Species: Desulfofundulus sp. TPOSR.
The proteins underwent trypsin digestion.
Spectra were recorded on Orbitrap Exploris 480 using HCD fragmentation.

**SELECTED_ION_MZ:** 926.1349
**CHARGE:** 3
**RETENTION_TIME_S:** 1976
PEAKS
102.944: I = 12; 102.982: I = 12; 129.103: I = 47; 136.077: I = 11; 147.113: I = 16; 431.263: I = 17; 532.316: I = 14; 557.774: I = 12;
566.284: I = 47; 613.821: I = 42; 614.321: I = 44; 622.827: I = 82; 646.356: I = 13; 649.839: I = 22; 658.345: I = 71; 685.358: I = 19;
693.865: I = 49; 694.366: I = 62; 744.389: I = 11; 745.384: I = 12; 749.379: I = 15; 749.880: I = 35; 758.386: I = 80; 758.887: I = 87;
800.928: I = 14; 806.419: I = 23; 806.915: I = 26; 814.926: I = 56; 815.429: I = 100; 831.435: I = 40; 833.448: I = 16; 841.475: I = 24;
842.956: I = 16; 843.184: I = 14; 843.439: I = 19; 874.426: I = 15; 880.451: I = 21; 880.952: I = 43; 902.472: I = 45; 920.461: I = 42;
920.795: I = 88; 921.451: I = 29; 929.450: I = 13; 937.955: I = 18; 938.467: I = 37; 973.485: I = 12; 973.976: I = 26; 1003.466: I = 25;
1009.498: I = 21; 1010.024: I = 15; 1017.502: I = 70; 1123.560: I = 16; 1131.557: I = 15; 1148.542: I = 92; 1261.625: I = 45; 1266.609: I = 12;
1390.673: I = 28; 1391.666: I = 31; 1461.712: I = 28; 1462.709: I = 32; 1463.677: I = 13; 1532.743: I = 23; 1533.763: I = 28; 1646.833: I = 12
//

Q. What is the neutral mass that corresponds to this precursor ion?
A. Mass (neutral) 2775.383 Da, computed as (m/z − 1.00728) × 3.

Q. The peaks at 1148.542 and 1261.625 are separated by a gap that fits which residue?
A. The gap comes to 113.083. The residue that fits is leucine or isoleucine (L/I), residue mass 113.084.

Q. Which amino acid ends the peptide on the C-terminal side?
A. Lysine, i.e. K.

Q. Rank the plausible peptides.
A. QRGGKSMEEKLAAEIMDAANNTGGAVK [99%]

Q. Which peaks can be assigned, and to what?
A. 147.113: y1, 431.263: y5, 532.316: y6, 646.356: y7, 831.435: y9, 902.472: y10, 1017.502: y11, 1148.542: y12, 1261.625: y13, 1390.673: y14, 1461.712: y15, 1532.743: y16, 745.384: b7, 874.426: b8, 1003.466: b9, 1131.557: b10, 566.284: b10++, 622.827: b11++, 658.345: b12++, 693.865: b13++, 758.386: b14++, 814.926: b15++, 880.451: b16++, 937.955: b17++, 973.485: b18++, 129.103: y1-H2O, 557.774: b10-NH3++, 613.821: b11-H2O++, 614.321: b11-NH3++, 649.839: b12-NH3++, 685.358: b13-NH3++, 749.379: b14-H2O++, 749.880: b14-NH3++, 806.419: b15-NH3++, 929.450: b17-NH3++, 920.461: prec-NH3+++, 694.366: b13++ M+1, 758.887: b14++ M+1, 806.915: b15-NH3++ M+1, 815.429: b15++ M+1, 880.952: b16++ M+1, 920.795: prec-NH3+++ M+1, 1391.666: y14 M+1, 1462.709: y15 M+1

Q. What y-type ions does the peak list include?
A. y1, y5, y6, y7, y9, y10, y11, y12, y13, y14, y15 and y16.

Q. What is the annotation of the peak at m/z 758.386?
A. The signal at m/z 758.386 corresponds to b14++, namely the first 14 residues (QRGGKSMEEKLAAE), charge 2+.

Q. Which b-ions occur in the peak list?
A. b7, b8, b9, b10, b11, b12, b13, b14, b15, b16, b17 and b18.

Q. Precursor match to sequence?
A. The theoretical value, m/z 926.1287, yields a relative error of +6.7 ppm.